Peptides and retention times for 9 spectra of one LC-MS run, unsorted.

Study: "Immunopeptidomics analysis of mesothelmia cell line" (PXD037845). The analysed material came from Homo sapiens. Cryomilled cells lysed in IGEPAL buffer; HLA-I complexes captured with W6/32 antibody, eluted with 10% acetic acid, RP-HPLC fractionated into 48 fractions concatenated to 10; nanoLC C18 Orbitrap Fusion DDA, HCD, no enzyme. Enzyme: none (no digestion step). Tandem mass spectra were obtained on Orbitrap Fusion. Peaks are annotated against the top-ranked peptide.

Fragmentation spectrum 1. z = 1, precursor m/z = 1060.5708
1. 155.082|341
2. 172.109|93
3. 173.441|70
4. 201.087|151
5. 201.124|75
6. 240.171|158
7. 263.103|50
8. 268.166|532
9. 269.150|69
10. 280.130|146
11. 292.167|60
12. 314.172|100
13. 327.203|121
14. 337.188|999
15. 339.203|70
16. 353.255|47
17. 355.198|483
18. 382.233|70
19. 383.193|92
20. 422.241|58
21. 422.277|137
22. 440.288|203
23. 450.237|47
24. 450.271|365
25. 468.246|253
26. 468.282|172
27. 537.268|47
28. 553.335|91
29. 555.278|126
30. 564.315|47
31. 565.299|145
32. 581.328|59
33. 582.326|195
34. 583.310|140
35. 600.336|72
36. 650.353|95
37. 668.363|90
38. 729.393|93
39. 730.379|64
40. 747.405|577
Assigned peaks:
m/z 280.13: y2
m/z 650.35: y6
m/z 747.41: y7
m/z 201.09: b2
m/z 314.17: b3
m/z 468.25: b5
m/z 581.33: b6
m/z 668.36: b7
m/z 729.39: y7-H2O
m/z 730.38: y7-NH3
m/z 450.24: b5-H2O
m/z 553.34: a6
m/z 268.17: int(IPG)
m/z 355.20: int(PGLS)
m/z 468.28: int(PGLSI)
m/z 582.33: int(PGLSIN)
Assignment: AEIPGLSINF (99%)
Elution time: 98.4 minutes

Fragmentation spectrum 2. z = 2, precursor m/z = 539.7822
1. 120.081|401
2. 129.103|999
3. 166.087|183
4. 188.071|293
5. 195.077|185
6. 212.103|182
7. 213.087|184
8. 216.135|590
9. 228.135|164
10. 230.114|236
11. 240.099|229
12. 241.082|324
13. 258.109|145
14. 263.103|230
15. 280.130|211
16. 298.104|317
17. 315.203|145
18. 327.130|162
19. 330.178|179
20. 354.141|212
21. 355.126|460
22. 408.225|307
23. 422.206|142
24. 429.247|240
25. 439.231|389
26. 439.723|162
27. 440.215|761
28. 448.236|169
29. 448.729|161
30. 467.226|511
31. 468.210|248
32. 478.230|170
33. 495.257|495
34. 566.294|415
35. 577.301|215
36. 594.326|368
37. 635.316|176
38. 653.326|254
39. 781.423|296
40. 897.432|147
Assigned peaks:
m/z 166.09: y1
m/z 280.13: y2
m/z 408.23: y3
m/z 495.26: y4
m/z 594.33: y5
m/z 258.11: b2
m/z 263.10: y2-NH3
m/z 478.23: y4-NH3
m/z 577.30: y5-NH3
m/z 240.10: b2-H2O
m/z 241.08: b2-NH3
m/z 298.10: b3-NH3
m/z 354.14: b4-H2O
m/z 355.13: b4-NH3
m/z 467.23: b5-H2O
m/z 468.21: b5-NH3
m/z 566.29: b6-H2O
m/z 653.33: b7-H2O
m/z 781.42: b8-H2O
m/z 448.24: b9-H2O 2+
m/z 448.73: b9-NH3 2+
m/z 230.11: a2
m/z 216.14: int(SK)
m/z 228.14: int(GGI)
m/z 315.20: int(VSK)
m/z 330.18: int(SKN)
m/z 429.25: int(VSKN)
m/z 120.08: imm F
Assignment: QEGGIVSKNF (99%)
Elution time: 36.2 minutes

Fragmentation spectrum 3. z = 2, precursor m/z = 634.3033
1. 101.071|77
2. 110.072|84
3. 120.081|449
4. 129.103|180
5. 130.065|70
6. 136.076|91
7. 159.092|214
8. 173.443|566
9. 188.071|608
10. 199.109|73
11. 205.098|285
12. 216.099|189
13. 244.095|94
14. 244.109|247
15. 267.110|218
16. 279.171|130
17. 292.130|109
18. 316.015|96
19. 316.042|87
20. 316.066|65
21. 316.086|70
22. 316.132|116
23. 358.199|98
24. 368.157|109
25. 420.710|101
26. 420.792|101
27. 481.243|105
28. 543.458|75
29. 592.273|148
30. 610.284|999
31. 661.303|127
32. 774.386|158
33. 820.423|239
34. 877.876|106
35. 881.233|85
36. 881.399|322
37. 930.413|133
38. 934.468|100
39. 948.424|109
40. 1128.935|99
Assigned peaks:
m/z 205.10: y1
m/z 267.11: b2
m/z 368.16: b3
m/z 481.24: b4
m/z 610.28: b5
m/z 820.42: b7
m/z 934.47: b8
m/z 316.13: y2-H2O
m/z 592.27: b5-H2O
m/z 110.07: imm H
m/z 159.09: imm W
Assignment: HETLEPLNEW (99%)
Elution time: 83.9 minutes

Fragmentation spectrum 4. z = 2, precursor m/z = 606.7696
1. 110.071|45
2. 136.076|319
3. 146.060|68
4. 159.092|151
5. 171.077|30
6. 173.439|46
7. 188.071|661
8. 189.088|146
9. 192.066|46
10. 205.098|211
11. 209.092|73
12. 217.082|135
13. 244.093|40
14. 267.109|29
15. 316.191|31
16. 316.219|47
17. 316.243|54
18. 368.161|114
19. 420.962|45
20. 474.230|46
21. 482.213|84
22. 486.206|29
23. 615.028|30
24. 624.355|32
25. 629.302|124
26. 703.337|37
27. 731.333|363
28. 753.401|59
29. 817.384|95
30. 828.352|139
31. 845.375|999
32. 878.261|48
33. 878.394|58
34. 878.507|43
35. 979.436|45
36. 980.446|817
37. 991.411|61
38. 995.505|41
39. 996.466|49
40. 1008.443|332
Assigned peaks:
m/z 205.10: y1
m/z 368.16: y2
m/z 996.47: y7
m/z 217.08: b2
m/z 474.23: b4
m/z 731.33: b6
m/z 845.38: b7
m/z 1008.44: b8
m/z 979.44: y7-NH3
m/z 828.35: b7-NH3
m/z 991.41: b8-NH3
m/z 189.09: a2
m/z 703.34: a6
m/z 817.38: a7
m/z 980.45: a8
m/z 244.09: int(EN)
m/z 136.08: imm Y
m/z 159.09: imm W
Assignment: SETRQENYW (99%)
Elution time: 36.2 minutes

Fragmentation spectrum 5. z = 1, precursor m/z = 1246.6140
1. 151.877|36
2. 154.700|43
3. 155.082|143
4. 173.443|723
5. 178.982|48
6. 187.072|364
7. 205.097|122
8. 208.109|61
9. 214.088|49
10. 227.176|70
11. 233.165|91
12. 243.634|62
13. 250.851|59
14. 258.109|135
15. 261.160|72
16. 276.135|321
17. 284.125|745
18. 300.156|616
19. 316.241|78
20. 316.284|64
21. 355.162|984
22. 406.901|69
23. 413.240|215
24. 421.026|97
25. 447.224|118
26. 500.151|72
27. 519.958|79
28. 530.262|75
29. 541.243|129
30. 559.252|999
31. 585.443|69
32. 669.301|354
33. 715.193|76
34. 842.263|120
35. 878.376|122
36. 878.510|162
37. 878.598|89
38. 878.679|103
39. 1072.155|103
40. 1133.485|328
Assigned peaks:
m/z 205.10: y1
m/z 276.14: y2
m/z 559.25: y5
m/z 187.07: b2
m/z 300.16: b3
m/z 413.24: b4
m/z 541.24: y5-H2O
m/z 669.30: y6-H2O
m/z 258.11: int(GEA)
m/z 284.13: int(PGE)
m/z 355.16: int(PGEA)
Assignment: GELLFQPGEAW (99%)
Elution time: 96.3 minutes

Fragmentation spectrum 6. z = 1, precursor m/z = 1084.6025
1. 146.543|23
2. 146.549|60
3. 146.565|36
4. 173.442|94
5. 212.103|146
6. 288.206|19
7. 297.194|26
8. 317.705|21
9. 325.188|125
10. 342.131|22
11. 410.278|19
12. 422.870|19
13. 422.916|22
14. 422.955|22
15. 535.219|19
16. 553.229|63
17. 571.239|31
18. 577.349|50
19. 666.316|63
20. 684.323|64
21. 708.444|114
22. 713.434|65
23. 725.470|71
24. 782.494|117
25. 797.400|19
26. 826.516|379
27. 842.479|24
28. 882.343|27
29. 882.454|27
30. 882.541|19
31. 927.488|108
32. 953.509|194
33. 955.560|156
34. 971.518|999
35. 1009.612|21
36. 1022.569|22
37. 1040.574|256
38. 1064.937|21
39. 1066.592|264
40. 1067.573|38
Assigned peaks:
m/z 288.21: y2
m/z 725.47: y6
m/z 826.52: y7
m/z 955.56: y8
m/z 571.24: b5
m/z 684.32: b6
m/z 797.40: b7
m/z 953.51: b8
m/z 708.44: y6-NH3
m/z 553.23: b5-H2O
m/z 666.32: b6-H2O
m/z 1066.59: precursor-H2O
m/z 1067.57: precursor-NH3
m/z 325.19: int(PNI)
Assignment: EETPNILRI (99%)
Elution time: 63.7 minutes

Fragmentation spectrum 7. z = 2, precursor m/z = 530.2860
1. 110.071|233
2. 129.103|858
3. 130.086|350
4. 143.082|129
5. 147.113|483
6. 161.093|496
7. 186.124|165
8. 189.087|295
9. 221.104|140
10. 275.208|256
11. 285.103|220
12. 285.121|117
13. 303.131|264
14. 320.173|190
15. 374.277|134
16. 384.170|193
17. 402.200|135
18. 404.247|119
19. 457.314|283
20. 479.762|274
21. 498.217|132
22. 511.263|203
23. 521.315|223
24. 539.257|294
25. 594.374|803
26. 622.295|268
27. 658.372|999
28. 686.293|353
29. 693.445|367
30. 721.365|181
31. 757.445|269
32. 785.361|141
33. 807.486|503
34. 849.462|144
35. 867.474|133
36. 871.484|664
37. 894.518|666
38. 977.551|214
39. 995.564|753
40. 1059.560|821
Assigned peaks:
m/z 147.11: y1
m/z 275.21: y2
m/z 374.28: y3
m/z 521.32: y4
m/z 658.37: y5
m/z 757.45: y6
m/z 871.48: y7
m/z 479.76: y8 2+
m/z 189.09: b2
m/z 303.13: b3
m/z 402.20: b4
m/z 539.26: b5
m/z 686.29: b6
m/z 785.36: b7
m/z 129.10: y1-H2O
m/z 130.09: y1-NH3
m/z 457.31: y4-CH4SO
m/z 594.37: y5-CH4SO
m/z 693.45: y6-CH4SO
m/z 807.49: y7-CH4SO
m/z 894.52: y8-CH4SO
m/z 285.12: b3-H2O
m/z 622.30: b6-CH4SO
m/z 721.37: b7-CH4SO
m/z 849.46: b8-CH4SO
m/z 161.09: a2
m/z 511.26: a5
m/z 1059.56: precursor
m/z 285.10: int(HM[+15.9949])
m/z 384.17: int(VHM[+15.9949])
m/z 498.22: int(NVHM[+15.9949])
m/z 110.07: imm H
Assignment: TSNVHM[+15.9949]VKK (99%)
Elution time: 18.5 minutes

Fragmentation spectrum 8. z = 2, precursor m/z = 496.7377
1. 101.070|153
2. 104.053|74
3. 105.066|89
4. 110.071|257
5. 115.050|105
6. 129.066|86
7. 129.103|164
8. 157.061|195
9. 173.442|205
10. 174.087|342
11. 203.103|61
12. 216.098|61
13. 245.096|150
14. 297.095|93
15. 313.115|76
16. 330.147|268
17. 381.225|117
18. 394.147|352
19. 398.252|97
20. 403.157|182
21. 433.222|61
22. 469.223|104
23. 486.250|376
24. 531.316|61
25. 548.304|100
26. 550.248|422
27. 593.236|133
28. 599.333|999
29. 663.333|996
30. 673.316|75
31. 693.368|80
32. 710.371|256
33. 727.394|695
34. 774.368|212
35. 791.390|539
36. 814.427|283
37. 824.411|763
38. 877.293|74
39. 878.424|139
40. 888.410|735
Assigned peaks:
m/z 297.10: y2
m/z 394.15: y3
m/z 550.25: y4
m/z 663.33: y5
m/z 791.39: y6
m/z 878.42: y7
m/z 599.33: b5
m/z 330.15: y3-CH4SO
m/z 486.25: y4-CH4SO
m/z 727.39: y6-CH4SO
m/z 774.37: y6-NH3
m/z 814.43: y7-CH4SO
m/z 313.12: b3-NH3
m/z 174.09: a2
m/z 216.10: int(SQ)
m/z 245.10: int(PM[+15.9949])
m/z 398.25: int(QLR)
m/z 101.07: imm Q
m/z 104.05: imm M
Assignment: NSQLRPM[+15.9949]M (85%); alternatively NSQLRPMM[+15.9949] (15%)
The peaks do not settle the modification site.
Elution time: 29.2 minutes

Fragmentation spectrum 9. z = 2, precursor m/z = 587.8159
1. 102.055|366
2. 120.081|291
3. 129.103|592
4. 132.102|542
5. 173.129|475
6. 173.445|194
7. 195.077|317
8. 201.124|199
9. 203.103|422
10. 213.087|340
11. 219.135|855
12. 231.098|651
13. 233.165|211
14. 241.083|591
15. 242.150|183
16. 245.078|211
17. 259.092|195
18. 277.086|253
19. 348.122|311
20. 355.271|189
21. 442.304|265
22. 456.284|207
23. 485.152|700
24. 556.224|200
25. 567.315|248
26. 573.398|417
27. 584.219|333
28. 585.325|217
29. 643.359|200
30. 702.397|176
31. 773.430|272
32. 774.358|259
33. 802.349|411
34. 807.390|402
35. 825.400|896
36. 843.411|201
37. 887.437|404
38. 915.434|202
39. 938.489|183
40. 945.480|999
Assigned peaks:
m/z 132.10: y1
m/z 219.14: y2
m/z 573.40: y5
m/z 259.09: b2
m/z 843.41: b7
m/z 201.12: y2-H2O
m/z 241.08: b2-H2O
m/z 485.15: b4-H2O
m/z 584.22: b5-H2O
m/z 825.40: b7-H2O
m/z 938.49: b8-H2O
m/z 102.06: a1
m/z 231.10: a2
m/z 245.08: int(ED)
m/z 355.27: int(KLL)
m/z 442.30: int(KLLS)
m/z 456.28: int(DVKL)
Assignment: EEEDVKLLSI (99%)
Elution time: 69.3 minutes